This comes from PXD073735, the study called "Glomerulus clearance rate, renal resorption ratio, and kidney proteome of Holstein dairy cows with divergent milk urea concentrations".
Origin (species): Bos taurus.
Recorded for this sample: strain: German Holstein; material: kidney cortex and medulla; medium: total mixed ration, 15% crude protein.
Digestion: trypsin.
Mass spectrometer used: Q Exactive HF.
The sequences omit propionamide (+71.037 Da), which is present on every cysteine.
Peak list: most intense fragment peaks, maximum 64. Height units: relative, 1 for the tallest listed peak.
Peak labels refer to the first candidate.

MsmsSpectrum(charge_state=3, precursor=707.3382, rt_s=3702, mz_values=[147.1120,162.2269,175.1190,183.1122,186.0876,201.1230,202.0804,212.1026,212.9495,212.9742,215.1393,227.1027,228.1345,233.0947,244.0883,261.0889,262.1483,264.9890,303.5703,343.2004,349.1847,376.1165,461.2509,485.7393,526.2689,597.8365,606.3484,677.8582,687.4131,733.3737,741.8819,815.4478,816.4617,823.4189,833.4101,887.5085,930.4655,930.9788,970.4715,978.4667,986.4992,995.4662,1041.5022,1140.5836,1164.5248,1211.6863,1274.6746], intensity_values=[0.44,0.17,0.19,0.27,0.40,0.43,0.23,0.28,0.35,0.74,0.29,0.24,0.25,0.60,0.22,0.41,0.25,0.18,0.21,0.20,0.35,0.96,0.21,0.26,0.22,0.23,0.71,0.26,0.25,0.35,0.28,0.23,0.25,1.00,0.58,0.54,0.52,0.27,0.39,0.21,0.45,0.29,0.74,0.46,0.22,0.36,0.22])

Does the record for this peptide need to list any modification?
Modifications to report: none.

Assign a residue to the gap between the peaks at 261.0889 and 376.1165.
The step is 115.0276; aspartate (D) has residue mass 115.0269 and matches it.

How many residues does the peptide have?
The peptide is 19 residues long.

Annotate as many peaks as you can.
175.1190 y1+, 186.0876 GQ internal, 215.1393 TL internal, 233.0947 a2+, 261.0889 b2+, 262.1483 y2+, 343.2004 QTL internal, 349.1847 y3+, 376.1165 b3+, 485.7393 y9++, 677.8582 y13++, 733.3737 y14-NH3++, 741.8819 y14++, 823.4189 y15++, 833.4101 y8+, 930.4655 y17++, 970.4715 y9+, 1041.5022 y10+, 1140.5836 y11+

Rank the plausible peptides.
MEDVYQTLVAHGQALDSSR
How sure: 0.99

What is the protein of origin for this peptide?
Breast cancer anti-estrogen resistance protein 1 (BCAR1, Q29RQ6), residues 564 to 582.

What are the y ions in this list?
y1, y2, y3, y8, y9, y10, y11, y13, y14, y15 and y17.

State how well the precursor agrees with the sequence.
The theoretical m/z is 707.3407, which gives an error of -3.6 ppm.